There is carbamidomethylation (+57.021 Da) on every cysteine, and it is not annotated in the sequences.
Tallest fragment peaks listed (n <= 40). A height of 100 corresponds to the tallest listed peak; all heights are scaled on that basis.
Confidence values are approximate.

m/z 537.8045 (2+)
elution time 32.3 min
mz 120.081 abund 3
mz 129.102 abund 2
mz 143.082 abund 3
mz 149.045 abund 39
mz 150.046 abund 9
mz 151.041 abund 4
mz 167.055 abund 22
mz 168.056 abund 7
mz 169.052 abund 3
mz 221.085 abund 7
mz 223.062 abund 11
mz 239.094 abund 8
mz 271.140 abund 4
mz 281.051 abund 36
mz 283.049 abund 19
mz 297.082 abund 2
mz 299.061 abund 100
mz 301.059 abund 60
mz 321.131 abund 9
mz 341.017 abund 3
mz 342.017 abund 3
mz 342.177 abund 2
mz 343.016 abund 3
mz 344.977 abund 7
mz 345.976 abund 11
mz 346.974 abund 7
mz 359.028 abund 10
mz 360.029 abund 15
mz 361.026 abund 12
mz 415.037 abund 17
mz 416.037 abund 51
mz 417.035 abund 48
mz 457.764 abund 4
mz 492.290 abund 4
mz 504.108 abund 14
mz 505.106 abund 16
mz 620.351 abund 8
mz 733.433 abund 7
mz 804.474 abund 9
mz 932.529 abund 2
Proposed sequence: AAQALQAVFR (probable, 90%)
Calculated monoisotopic mass: 1073.5982 Da | Precursor mass error: -3.5 ppm | Backbone bonds with an ion: 5 of 9 | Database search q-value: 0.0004 | Observed mass: 1073.594 Da | Order taken from the database: A7-R10
Fragment annotation: imm(F) 120.08, b2 143.08, b3 271.14, b4 342.18, y4 492.29, y5 620.35, y6 733.43, y7 804.47, y8 932.53

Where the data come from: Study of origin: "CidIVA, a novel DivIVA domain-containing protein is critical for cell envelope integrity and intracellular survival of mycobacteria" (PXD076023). Experimental condition: organism: Mycobacterium smegmatis; material: cell lysate immunoprecipitate; treatment: anti-FLAG pull-down; time: 12 h growth. Cleaved with trypsin. MS instrument: orbitrap | fragmentation: HCD.